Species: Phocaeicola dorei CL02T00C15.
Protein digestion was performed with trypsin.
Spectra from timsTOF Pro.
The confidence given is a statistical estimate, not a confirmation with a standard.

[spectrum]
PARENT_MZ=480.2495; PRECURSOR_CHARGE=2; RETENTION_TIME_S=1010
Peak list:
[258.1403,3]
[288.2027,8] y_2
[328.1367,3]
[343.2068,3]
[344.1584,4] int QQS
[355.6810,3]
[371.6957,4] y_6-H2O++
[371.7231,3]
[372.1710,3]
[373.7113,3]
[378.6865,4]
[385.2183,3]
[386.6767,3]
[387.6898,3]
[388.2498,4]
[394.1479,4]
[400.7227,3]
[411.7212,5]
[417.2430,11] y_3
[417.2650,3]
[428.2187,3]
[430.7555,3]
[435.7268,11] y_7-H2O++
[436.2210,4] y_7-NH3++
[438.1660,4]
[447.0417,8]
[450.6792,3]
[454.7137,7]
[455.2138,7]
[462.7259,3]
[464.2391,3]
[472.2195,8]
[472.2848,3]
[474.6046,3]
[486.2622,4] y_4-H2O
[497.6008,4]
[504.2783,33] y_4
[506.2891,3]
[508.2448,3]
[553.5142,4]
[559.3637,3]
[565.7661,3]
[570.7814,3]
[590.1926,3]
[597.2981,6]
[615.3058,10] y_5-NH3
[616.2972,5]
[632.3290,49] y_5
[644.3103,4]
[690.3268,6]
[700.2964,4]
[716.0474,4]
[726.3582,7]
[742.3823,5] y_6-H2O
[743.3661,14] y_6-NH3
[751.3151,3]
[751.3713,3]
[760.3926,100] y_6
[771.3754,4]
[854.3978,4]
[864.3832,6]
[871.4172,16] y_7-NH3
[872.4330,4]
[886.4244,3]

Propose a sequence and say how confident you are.
AQQQSEIR
Probability correct: 99%
Other candidates: -

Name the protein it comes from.
Small ribosomal subunit protein bS18 (rpsR, A0A076IS16), residues 2 to 9.

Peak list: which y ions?
y2, y3, y4, y5 and y6.

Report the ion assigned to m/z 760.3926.
The signal at m/z 760.3926 corresponds to y_6, namely the last 6 residues (QQSEIR), charge 1+.

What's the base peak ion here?
Identity of m/z 760.3926: y_6 - the last 6 residues (QQSEIR), charge 1+.